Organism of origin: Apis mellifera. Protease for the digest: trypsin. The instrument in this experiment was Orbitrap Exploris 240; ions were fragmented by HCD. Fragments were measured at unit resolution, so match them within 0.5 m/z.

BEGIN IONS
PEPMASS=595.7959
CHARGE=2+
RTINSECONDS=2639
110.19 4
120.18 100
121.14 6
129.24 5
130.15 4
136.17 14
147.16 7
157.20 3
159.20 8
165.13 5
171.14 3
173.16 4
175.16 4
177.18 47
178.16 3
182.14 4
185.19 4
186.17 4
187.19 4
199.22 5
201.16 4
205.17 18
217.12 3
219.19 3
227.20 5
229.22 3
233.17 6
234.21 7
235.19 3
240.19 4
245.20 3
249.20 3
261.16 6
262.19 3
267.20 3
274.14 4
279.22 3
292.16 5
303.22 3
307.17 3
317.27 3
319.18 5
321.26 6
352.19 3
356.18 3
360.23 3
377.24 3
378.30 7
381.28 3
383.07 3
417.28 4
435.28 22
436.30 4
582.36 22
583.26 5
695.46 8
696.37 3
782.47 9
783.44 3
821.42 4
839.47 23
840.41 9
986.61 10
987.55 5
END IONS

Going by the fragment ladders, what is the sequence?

Precursor m/z = 595.7959, charge = 2+, neutral mass = 1189.577 Da.

The y ladder begins at 19.018 (water plus a proton) and is read from the C-terminus:
y1 147.16: +128.14 = K/Q
y2 234.21: +87.05 = S
y3 321.26: +87.05 = S
y4 378.30: +57.04 = G
y5 435.28: +56.98 = G
y6 582.36: +147.08 = F
y7 695.46: +113.10 = L/I
y8 782.47: +87.01 = S
y9 839.47: +57.00 = G
y10 986.61: +147.14 = F
The whole peptide (MH+) lies 203.97 above the last y ion, matching a gap (could be C + T, or F + G, or G + M(+15.99), in either order)

b series from the N-terminal end, starting value H+ (1.007):
b2 205.17: +204.16 = a gap (could be C + T, or F + G, or G + M(+15.99), in either order)
b3 352.19: +147.02 = F

So far the sequence reads <gap 204.16>FGSLFGGSS(K/Q), with masses in place of the unread parts. I and L are not distinguished.

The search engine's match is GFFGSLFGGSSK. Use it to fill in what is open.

Gap 204.16 -> GF (204.090)
Whole peptide: calculated 1189.577 Da, measured 1189.577.

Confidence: 99%
Fragment ions:
mz,ion
147.16,y1
234.21,y2
321.26,y3
378.30,y4
435.28,y5
582.36,y6
695.46,y7
782.47,y8
839.47,y9
986.61,y10
205.17,b2
352.19,b3
129.24,y1-H2O
303.22,y3-H2O
360.23,y4-H2O
417.28,y5-H2O
821.42,y9-H2O
187.19,b2-H2O
177.18,a2
381.28,a4
120.18,imm(F)
436.30,y5 M+1
583.26,y6 M+1
696.37,y7 M+1
783.44,y8 M+1
840.41,y9 M+1
987.55,y10 M+1